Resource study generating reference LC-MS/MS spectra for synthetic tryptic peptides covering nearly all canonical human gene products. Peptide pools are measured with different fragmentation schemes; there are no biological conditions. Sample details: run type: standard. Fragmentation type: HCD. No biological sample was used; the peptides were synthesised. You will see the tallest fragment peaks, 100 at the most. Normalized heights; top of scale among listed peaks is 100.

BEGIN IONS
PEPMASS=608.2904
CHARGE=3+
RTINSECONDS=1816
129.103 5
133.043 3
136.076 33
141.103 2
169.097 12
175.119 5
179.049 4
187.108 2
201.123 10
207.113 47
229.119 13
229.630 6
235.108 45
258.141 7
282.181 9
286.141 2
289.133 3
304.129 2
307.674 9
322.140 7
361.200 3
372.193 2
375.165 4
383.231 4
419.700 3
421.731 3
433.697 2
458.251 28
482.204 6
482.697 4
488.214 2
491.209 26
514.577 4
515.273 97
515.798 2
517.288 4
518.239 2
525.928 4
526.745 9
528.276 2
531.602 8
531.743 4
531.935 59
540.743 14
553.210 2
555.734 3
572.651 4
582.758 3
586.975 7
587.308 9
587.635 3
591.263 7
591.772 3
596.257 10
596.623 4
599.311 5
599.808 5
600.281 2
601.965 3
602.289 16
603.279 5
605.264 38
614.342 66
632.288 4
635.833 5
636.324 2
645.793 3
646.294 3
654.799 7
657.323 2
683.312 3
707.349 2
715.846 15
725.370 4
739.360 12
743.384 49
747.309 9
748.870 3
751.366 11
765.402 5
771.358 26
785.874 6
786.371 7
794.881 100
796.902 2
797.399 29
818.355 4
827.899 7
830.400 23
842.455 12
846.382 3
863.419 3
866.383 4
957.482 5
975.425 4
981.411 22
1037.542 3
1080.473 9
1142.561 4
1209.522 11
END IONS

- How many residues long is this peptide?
  16 residues in total.

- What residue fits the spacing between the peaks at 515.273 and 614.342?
  Between the peaks lies a gap of 99.069, matching valine (V), for which the residue mass is 99.068.

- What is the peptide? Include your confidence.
  - YASAC(cam)KNADVEVGPWR (confidence 99%)

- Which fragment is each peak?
  794.881 [y14²⁺] | 515.273 [y4] | 614.342 [y5] | 743.384 [y6] | 207.113 [a2] | 235.108 [b2] | 605.264 [b11²⁺] | 136.076 [imm Y] | 458.251 [y3] | 491.209 [b9²⁺] | 830.400 [y15²⁺] | 981.411 [b9] | 602.289 [prec-H2O³⁺] | 715.846 [y12²⁺] | 540.743 [b10²⁺] | 229.119 [internal VE] | 842.455 [y7] | 1209.522 [b11] | 751.366 [y13²⁺] | 201.123 [internal VE-CO] | 596.257 [b11-H2O²⁺] | 1080.473 [b10] | 307.674 [y5²⁺] | 258.141 [y4²⁺] | 654.799 [b12²⁺] | 786.371 [y14-NH3²⁺] | 322.140 [b3] | 229.630 [y3²⁺] | 785.874 [y14-H2O²⁺] | 482.204 [b9-H2O²⁺] | 957.482 [y8] | 635.833 [y11²⁺] | 175.119 [y1] | 375.165 [b4-H2O] | 531.743 [b10-H2O²⁺] | 482.697 [b9-NH3²⁺] | 1142.561 [y10] | 866.383 [b8] | 725.370 [y6-H2O] | 683.312 [b13²⁺] | 421.731 [y7²⁺] | 646.294 [b12-H2O²⁺+i] | 289.133 [internal C(cam)K] | 645.793 [b12-H2O²⁺] | 361.200 [y2] | 133.043 [imm C(cam)] | 433.697 [b8²⁺] | 372.193 [y6²⁺] | 553.210 [b5] | 304.129 [b3-H2O] | 286.141 [internal ADV]

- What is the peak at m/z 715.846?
  At m/z 715.846: y12²⁺, corresponding to the last 12 residues (CKNADVEVGPWR), charge 2+.